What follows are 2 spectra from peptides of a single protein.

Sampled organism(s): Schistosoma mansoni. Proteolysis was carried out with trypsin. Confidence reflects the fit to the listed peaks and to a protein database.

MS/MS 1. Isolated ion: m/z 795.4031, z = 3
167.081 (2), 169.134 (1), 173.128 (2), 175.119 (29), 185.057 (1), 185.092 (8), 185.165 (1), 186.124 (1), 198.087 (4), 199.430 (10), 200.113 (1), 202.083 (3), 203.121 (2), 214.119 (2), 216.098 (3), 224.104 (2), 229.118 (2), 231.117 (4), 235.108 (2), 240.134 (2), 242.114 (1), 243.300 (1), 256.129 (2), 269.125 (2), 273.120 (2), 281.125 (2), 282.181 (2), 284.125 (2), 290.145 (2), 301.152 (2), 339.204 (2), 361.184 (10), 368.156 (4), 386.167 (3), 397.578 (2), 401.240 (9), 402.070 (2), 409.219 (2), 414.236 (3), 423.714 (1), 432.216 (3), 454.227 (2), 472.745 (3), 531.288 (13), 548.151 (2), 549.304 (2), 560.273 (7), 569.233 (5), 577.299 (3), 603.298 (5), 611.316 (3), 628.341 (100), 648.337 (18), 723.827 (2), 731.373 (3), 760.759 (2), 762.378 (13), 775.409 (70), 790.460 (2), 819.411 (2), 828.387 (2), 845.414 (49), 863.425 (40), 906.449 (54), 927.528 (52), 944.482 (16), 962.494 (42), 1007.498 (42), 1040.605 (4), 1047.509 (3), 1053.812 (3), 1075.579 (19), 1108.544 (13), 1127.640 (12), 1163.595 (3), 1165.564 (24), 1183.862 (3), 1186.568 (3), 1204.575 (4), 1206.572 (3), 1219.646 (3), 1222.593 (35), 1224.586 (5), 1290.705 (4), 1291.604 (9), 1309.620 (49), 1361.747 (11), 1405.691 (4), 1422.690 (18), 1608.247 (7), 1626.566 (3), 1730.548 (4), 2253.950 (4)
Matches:
#1 (cam)-KDLYANTVLSGGTTMFPGIADR	90%
Fragment matches: 628.34 (y6), 775.41 (y7), 906.45 (y8), 845.41 (b7-H2O), 1309.62 (y13), 962.49 (b8), 1007.50 (y9), 863.43 (b7), 1222.59 (y12), 175.12 (y1), 1165.56 (y11), 1075.58 (b9), 648.34 (b5), 944.48 (b8-H2O), 1108.54 (y10), 762.38 (b6), 531.29 (y5), 361.18 (y3), 1291.60 (y13-H2O), 401.24 (internal TVLS), 560.27 (b4-NH3), 1204.58 (y12-H2O), 198.09 (internal NT-H2O), 414.24 (b3), 472.75 (b8-H2O^2+), 202.08 (internal SGG), 432.22 (b7^2+), 577.30 (b4), 611.32 (y6-NH3), 216.10 (internal NT), 301.15 (b2), 549.30 (a4), 339.20 (internal PGIA), 284.13 (b2-NH3), 290.15 (y2), 273.12 (y2-NH3), 454.23 (internal PGIAD), 229.12 (internal DL), 235.11 (internal YA), 186.12 (b1)

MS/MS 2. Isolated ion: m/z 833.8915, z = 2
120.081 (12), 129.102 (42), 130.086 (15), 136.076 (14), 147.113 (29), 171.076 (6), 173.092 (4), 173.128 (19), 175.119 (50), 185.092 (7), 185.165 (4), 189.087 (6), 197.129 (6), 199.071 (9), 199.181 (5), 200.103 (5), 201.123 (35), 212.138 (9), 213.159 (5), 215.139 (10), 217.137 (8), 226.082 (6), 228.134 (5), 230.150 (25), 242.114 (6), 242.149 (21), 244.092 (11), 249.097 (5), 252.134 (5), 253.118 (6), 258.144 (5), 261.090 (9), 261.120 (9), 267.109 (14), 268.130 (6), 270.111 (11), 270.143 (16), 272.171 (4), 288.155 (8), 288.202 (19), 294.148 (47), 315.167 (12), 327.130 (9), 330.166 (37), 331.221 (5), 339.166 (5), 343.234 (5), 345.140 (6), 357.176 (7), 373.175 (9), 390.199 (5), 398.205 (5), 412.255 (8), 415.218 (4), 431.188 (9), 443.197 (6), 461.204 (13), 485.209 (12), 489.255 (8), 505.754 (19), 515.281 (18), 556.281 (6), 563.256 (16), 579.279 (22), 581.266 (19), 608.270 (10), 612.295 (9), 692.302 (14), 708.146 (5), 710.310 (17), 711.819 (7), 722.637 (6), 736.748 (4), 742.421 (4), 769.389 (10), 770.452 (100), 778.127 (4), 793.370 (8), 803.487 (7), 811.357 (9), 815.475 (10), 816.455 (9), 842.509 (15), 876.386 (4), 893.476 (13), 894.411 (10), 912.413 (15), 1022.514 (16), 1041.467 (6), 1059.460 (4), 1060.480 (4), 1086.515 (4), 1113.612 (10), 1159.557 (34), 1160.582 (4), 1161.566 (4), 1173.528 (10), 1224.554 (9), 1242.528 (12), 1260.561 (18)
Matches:
#1 ESAGVHETTFNSIM(ox)K	99%
Fragment matches: 294.15 (y2), 129.10 (y1-H2O), 147.11 (y1), 230.15 (y2-CH4SO), 581.27 (b6), 1260.56 (b12), 710.31 (b7), 1022.51 (y9-CH4SO), 563.26 (b6-H2O), 912.41 (b9), 130.09 (y1-NH3), 692.30 (b7-H2O), 893.48 (y8-CH4SO), 1242.53 (b12-H2O), 120.08 (imm F), 315.17 (internal NSI), 270.11 (b3-H2O), 1173.53 (b11), 199.07 (b2-H2O), 811.36 (b8), 327.13 (b4-H2O), 612.30 (y10^2+), 189.09 (a2), 1041.47 (b10-H2O), 345.14 (b4), 343.23 (y3-CH4SO), 228.13 (internal AGV), 1059.46 (b10), 1086.52 (y9)

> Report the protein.
Actin-2 (P53471).

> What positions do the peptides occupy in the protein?
ESAGVHETTFNSIMK (271-285), KDLYANTVLSGGTTMFPGIADR (292-313).

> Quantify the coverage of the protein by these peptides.
Covered residues: 37/376 (10%).